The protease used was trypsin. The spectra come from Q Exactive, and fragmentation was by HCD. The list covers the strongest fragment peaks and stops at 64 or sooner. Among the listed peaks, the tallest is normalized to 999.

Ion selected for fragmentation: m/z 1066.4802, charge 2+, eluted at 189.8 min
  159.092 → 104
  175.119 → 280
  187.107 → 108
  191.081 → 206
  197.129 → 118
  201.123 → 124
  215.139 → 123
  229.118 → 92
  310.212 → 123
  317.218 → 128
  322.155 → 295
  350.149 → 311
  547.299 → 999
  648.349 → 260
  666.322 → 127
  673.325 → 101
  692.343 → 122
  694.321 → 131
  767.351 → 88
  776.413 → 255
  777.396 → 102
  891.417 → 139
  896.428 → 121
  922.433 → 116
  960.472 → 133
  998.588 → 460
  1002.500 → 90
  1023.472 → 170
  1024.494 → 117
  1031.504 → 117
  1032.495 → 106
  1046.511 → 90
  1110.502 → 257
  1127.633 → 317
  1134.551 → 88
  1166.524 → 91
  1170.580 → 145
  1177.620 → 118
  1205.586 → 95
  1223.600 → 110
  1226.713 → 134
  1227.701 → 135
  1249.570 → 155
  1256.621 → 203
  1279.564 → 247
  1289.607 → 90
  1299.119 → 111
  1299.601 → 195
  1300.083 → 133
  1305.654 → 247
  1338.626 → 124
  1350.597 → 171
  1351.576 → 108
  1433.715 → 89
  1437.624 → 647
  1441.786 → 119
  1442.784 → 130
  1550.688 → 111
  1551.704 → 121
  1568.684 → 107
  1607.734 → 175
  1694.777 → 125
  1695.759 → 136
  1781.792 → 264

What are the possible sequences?
DLTSFETDLSTTEQLM(ox)ER
Posterior probability: 90%
Alternative assignments: none in contention

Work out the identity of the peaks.
mz,ion
175.119,y1
201.123,a2
229.118,b2
692.343,y5
922.433,y7
1023.472,y8
1046.511,y9-64
1110.502,y9
1205.586,y10-18
1223.600,y10
1338.626,y11
1550.688,b14-18
1551.704,y13-17
1568.684,b14

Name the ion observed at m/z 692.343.
At m/z 692.343: y5, corresponding to the last 5 residues (QLMER), charge 1+.

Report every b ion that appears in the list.
b2 and b14.

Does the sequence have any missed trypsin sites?
No missed sites.